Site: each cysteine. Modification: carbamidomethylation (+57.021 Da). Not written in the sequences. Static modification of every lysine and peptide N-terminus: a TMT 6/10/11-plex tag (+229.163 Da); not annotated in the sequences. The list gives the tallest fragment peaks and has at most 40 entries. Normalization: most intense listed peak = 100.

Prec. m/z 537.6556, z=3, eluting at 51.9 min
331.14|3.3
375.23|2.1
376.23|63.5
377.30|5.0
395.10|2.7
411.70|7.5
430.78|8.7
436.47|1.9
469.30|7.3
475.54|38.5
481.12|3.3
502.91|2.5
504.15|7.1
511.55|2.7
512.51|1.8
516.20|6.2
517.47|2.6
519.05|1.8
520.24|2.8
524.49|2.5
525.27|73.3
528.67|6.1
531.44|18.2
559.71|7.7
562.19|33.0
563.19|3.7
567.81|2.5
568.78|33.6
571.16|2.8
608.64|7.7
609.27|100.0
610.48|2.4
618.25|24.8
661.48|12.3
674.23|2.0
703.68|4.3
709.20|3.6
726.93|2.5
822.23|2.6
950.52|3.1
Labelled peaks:
376.23: y1
562.19: y3
661.48: y4
411.70: b5²⁺
950.52: b6
525.27: b7²⁺
568.78: b8²⁺
618.25: b9²⁺
475.54: y2 or b6²⁺
377.30: y1 isotope
Peptide candidates:
1) YTSQLQVSVK - 0.99
Modified residues: only the fixed ones
Formula: C67[13C]8H125N15[15N]2O21
Theoretical neutral mass: 1609.9445 Da
Share of listed intensity explained: 57%
Taxon: Mus musculus
Residues whose order the peaks leave open: Y1-L5

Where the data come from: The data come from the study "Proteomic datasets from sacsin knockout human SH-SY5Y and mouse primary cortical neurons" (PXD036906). organism=Mus musculus. The proteins had been digested by trypsin. Fragmentation used: CID. MS2 resolution: low (0.5 m/z tolerance).